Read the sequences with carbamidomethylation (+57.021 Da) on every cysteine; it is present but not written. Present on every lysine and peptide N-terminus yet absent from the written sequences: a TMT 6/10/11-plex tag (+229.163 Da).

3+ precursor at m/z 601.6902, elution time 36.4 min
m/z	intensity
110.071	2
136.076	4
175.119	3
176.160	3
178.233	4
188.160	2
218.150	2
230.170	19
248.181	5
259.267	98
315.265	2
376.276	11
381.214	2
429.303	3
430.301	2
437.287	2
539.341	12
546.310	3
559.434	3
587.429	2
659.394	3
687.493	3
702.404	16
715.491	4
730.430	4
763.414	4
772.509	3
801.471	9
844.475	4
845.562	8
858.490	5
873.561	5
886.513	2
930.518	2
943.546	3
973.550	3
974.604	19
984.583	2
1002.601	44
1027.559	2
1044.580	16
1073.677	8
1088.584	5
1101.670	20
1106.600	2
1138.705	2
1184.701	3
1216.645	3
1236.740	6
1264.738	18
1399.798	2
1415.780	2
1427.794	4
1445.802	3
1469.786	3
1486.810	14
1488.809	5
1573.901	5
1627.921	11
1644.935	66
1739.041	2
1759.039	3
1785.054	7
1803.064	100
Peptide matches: {"KQGTEVYYK": "99%"}
PTMs: only the fixed ones; Elemental formula: C75[13C]12H138N15[15N]3O22; Theoretical neutral mass: 1802.0547 Da; Intensity explained: 53%; From protein: UPF0716 protein YtzA (ytzA, O32064); Residues: 48-56; Protein's organism: Bacillus subtilis; Residues whose order the peaks leave open: none
Marked peaks:
110.071	2	unassigned
136.076	4	Y immonium
175.119	3	unassigned
176.160	3	unassigned
178.233	4	unassigned
188.160	2	unassigned
218.150	2	unassigned
230.170	19	tag ion
248.181	5	unassigned
259.267	98	unassigned
315.265	2	unassigned
376.276	11	y(1)
381.214	2	unassigned
429.303	3	unassigned
430.301	2	unassigned
437.287	2	b(4)++
539.341	12	y(2)
546.310	3	unassigned
559.434	3	a(1)
587.429	2	b(1)
659.394	3	unassigned
687.493	3	a(2)
702.404	16	y(3)
715.491	4	b(2)
730.430	4	unassigned
763.414	4	unassigned
772.509	3	b(3)
801.471	9	y(4)
844.475	4	unassigned
845.562	8	a(4)
858.490	5	unassigned
873.561	5	b(4)
886.513	2	unassigned
930.518	2	y(5)
943.546	3	unassigned
973.550	3	unassigned
974.604	19	a(5)
984.583	2	b(5)-H2O
1002.601	44	b(5)
1027.559	2	unassigned
1044.580	16	unassigned
1073.677	8	a(6)
1088.584	5	y(7)
1101.670	20	b(6)
1106.600	2	unassigned
1138.705	2	unassigned
1184.701	3	unassigned
1216.645	3	y(8)
1236.740	6	a(7)
1264.738	18	b(7)
1399.798	2	a(8)
1415.780	2	unassigned
1427.794	4	b(8)
1445.802	3	unassigned
1469.786	3	unassigned
1486.810	14	unassigned
1488.809	5	unassigned
1573.901	5	unassigned
1627.921	11	unassigned
1644.935	66	unassigned
1739.041	2	unassigned
1759.039	3	unassigned
1785.054	7	unassigned
1803.064	100	parent
Probably co-isolated: STQIAQLGR, 2+, precursor 601.86. Ions: y(1) 175.119, b(3) 546.310, b(4) 659.394, b(5) 730.430, b(6) 858.490, y(8) 886.513

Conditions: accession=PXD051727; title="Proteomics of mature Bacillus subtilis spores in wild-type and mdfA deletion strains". In terms of species, the sample is from Bacillus subtilis PY79. Conditions of this sample: strain: PY79; material: mature spores; extract: high pH reversed-phase peptide fraction; fraction: 5. The protease used was trypsin. Instrument of acquisition: Orbitrap Fusion.